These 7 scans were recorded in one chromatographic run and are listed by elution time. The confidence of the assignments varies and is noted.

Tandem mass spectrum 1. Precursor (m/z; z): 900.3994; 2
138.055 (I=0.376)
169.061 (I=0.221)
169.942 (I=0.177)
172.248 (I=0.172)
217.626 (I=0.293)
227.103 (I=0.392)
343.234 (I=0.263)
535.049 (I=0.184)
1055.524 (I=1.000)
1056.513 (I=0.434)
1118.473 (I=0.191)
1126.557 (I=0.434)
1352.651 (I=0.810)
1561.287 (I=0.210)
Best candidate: EGTC[Carbamidomethyl]PEAPTD[Dehydrated]EC[Carbamidomethyl]KPVK, probability 25%; else EGTC[Carbamidomethyl]PEAPT[Dehydrated]DEC[Carbamidomethyl]KPVK, probability 10%
Positional isomers that this scan does not fully resolve.
Measured neutral mass: 1798.784 Da
Annotated peaks, assuming the first:
169.061 → b2-H2O
227.103 → int(PE)
343.234 → y3
1055.524 → y9
1126.557 → y10
1352.651 → y12

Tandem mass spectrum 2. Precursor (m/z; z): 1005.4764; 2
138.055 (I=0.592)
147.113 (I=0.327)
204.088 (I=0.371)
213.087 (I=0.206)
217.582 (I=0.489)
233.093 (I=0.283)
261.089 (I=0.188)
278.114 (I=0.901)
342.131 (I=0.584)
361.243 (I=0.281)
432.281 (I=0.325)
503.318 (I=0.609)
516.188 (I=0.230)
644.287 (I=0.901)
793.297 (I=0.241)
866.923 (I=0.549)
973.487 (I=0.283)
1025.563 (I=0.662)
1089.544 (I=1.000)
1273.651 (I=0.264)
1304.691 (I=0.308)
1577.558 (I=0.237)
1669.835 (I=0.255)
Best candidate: YNPDESSKPNM[Oxidation]IDAATLK, probability 85%
Precursor error: -1.5 ppm; Backbone bonds with an ion: 7 of 17; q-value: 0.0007; From protein: Fibrinogen gamma chain (FGG, P02679); Measured neutral mass: 2008.938 Da; Order not shown by the fragments: Y1-N2, P3-S6, K8-D13, T16-L17
Annotated peaks:
147.113 → y1
213.087 → int(PD)
261.089 → b2-NH3
278.114 → b2
342.131 → int(PDE)
361.243 → y3
432.281 → y4
503.318 → y5
644.287 → int(PDESSK)
793.297 → b7
866.923 → y16²⁺
1025.563 → y10-CH4SO
1304.691 → y12

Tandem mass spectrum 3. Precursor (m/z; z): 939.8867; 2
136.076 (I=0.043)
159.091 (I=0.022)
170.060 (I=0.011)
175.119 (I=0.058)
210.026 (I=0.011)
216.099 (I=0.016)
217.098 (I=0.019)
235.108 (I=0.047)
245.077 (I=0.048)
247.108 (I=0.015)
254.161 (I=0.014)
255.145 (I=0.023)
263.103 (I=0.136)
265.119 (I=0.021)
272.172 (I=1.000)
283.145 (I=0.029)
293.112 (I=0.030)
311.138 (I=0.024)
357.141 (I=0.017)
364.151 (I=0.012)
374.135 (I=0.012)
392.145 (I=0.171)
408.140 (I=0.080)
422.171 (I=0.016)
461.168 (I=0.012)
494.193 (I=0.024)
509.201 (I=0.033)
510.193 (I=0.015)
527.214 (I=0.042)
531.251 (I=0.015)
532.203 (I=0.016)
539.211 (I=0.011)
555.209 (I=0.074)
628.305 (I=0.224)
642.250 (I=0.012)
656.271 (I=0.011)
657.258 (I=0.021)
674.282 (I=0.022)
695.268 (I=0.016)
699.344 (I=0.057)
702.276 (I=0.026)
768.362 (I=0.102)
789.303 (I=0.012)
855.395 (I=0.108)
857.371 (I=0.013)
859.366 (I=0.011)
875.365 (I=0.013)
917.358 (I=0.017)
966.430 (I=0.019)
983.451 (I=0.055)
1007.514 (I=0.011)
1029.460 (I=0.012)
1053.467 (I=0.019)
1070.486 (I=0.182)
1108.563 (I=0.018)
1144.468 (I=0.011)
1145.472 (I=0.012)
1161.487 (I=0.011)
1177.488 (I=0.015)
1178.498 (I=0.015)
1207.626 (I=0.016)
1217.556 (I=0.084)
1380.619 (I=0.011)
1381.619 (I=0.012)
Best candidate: not identified
Measured neutral mass: 1877.759 Da

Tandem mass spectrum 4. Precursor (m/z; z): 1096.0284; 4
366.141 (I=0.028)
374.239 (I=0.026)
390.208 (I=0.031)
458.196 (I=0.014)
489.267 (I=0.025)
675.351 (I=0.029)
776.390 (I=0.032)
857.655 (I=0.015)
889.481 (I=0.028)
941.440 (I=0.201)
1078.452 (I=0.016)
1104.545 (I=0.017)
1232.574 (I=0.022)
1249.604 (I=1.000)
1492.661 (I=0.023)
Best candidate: AKVLEVHATVFC[Carbamidomethyl]PPLRFDYHPHDGDEVAEIC[Carbamidomethyl]VEMELR via the M+2 peak, probability 60%; else TTGASFEKAQQEFATGVM[Oxidation]SNKTVQTAAANAASTAASSAAQNAFK, probability 5%
More than one sequence is compatible with the scan.
Measured neutral mass: 4380.084 Da (M+2 peak)
Annotated peaks, assuming the first:
776.390 → y6
1232.574 → y10-NH3
1249.604 → y10

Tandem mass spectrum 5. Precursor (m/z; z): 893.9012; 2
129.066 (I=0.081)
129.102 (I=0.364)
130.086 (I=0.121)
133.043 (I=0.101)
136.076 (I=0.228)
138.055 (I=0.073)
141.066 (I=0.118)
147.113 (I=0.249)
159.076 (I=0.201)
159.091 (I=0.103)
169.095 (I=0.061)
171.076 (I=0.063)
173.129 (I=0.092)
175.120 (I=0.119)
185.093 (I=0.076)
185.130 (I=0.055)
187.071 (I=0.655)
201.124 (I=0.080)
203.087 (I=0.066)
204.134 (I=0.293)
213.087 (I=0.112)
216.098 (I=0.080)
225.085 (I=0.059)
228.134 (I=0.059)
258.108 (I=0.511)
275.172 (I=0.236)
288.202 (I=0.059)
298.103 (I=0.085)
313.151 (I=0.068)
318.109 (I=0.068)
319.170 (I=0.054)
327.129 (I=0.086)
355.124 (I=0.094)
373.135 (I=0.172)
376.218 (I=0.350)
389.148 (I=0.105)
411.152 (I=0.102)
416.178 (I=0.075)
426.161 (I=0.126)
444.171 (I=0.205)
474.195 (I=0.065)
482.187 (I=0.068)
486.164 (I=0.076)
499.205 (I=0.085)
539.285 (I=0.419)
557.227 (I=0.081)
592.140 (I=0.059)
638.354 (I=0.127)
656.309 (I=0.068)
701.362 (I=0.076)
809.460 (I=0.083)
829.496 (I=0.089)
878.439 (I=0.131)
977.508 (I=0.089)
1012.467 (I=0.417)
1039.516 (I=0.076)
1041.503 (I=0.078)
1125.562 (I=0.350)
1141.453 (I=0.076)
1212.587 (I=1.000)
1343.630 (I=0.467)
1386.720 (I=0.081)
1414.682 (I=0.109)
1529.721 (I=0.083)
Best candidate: GEADAMSLD[Dehydrated]GGYVYTAGK, probability 85%
Precursor error: -0.1 ppm; Backbone bonds with an ion: 13 of 17; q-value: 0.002; From protein: Lactotransferrin (LTF, P02788); Measured neutral mass: 1785.788 Da; Order not shown by the fragments: G1-E2, D9-Y12
Annotated peaks:
129.066 → int(AG)
129.102 → y1-H2O
130.086 → y1-NH3
136.076 → Imm-Y
147.113 → y1
159.076 → a2
173.129 → int(SL-CO)
187.071 → b2
201.124 → int(SL)
203.087 → int(AM)
204.134 → y2
258.108 → b3
275.172 → y3
318.109 → int(DAM)
355.124 → b4-H2O
373.135 → b4
376.218 → y4
389.148 → int(ADAM)
416.178 → a5
426.161 → b5-H2O
444.171 → b5
539.285 → y5
638.354 → y6
1012.467 → y10
1125.562 → y11
1212.587 → y12
1343.630 → y13
1414.682 → y14
1529.721 → y15

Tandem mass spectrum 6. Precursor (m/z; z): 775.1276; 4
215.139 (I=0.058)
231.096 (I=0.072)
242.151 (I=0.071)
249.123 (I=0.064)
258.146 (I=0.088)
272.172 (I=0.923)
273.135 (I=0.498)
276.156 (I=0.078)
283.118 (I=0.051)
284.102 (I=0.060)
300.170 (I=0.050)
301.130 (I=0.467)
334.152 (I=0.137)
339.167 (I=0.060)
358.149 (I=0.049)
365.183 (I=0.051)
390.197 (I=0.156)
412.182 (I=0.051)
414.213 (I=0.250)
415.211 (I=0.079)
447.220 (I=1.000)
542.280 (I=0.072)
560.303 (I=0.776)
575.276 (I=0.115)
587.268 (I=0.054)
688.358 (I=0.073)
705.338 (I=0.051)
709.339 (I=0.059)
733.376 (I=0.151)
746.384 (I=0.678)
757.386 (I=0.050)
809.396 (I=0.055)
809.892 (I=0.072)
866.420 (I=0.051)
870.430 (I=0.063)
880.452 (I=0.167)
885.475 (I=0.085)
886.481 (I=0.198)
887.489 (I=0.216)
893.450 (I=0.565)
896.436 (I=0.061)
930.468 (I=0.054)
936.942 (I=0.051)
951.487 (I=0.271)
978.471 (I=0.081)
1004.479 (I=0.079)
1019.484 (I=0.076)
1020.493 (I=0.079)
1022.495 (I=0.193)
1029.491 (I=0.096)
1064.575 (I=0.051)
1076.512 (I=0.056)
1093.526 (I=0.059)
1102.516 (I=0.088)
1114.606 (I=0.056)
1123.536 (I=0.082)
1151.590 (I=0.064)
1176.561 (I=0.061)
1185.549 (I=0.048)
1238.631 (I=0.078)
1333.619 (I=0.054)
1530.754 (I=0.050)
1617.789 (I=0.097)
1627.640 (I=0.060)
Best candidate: NWIQYK[Carboxymethyl]EGFGHLSPTGTTEFWLGNEK, probability 30%
Measured neutral mass: 3096.481 Da
Annotated peaks:
231.096 → int(TE)
242.151 → int(IQ)
258.146 → y2-H2O
273.135 → a2
276.156 → y2
283.118 → b2-H2O
284.102 → b2-NH3
300.170 → int(WI)
301.130 → b2
365.183 → y6-NH3²⁺
390.197 → y3
414.213 → b3
447.220 → y4
542.280 → b4
560.303 → y5
587.268 → int(PTGTTE)
705.338 → b5
746.384 → y6
809.892 → b13²⁺
893.450 → y7
1004.479 → y8-H2O
1020.493 → b7
1022.495 → y8
1029.491 → b18-H2O²⁺
1123.536 → y9
1176.561 → b20²⁺
1333.619 → y23-H2O²⁺

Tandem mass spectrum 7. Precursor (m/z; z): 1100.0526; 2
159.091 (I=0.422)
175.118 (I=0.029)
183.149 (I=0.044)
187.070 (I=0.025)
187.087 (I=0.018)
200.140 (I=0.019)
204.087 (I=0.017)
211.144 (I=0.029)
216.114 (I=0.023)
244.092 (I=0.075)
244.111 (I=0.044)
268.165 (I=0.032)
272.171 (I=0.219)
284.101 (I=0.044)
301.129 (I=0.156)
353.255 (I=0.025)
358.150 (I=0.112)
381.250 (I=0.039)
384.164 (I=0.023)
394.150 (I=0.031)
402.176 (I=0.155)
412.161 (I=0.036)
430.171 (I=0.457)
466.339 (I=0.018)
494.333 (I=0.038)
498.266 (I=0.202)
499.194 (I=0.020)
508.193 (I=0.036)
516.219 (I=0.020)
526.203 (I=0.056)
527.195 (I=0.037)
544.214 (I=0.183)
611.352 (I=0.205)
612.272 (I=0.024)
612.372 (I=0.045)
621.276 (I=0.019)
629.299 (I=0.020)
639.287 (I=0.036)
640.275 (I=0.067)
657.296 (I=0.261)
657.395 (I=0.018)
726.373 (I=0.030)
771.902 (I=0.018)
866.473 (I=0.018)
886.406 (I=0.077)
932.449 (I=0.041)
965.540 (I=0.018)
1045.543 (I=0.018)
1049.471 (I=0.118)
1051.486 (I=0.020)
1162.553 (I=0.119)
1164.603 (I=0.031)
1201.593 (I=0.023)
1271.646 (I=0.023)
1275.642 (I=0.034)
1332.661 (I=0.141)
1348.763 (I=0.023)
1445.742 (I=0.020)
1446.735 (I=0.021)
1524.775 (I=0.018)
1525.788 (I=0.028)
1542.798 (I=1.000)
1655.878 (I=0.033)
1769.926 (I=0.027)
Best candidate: S[Formyl]AGWNIPIGLLYC[Carbamidomethyl]DLPEPR, probability 45%; else [Formyl]-SAGWNIPIGLLYC[Carbamidomethyl]DLPEPR, probability 40%
Positional isomers that this scan does not fully resolve.
From protein: Serotransferrin (TF, P02787); Measured neutral mass: 2198.091 Da
Annotated peaks, assuming the first:
159.091 → Imm-W
175.118 → y1
183.149 → int(IP-CO)
187.070 → b2
211.144 → int(IP)
244.092 → b3
268.165 → int(PIG)
272.171 → y2
301.129 → int(WN)
358.150 → int(GWN)
381.250 → int(IPIG)
402.176 → a4
412.161 → b4-H2O
430.171 → b4
494.333 → int(PIGLL)
498.266 → y4
516.219 → a5
526.203 → b5-H2O
544.214 → b5
611.352 → y5
629.299 → a6
639.287 → b6-H2O
640.275 → b6-NH3
657.296 → b6
657.395 → int(PIGLLY)
726.373 → y6
771.902 → y13²⁺
886.406 → y7
1049.471 → y8
1162.553 → y9
1275.642 → y10
1332.661 → y11
1445.742 → y12
1446.735 → y12 isotope
1524.775 → y13-H2O
1525.788 → y13-H2O isotope
1542.798 → y13
1655.878 → y14
1769.926 → y15

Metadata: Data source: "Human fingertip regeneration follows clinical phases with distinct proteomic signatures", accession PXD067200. Organism of origin: Homo sapiens. Wound fluid proteins separated by gel; gel regions excised, reduced, alkylated, in-gel trypsin digested; retention time peptide standards spiked; nano-LC with trap column, 90 min gradient; Q Exactive HF data-dependent acquisition, label-free. The sample: material: wound fluid; clinical group: fingertip amputation wound; treatment: silicone finger cap. The proteins had been digested by trypsin. Mass spectrometer used: Q Exactive HF.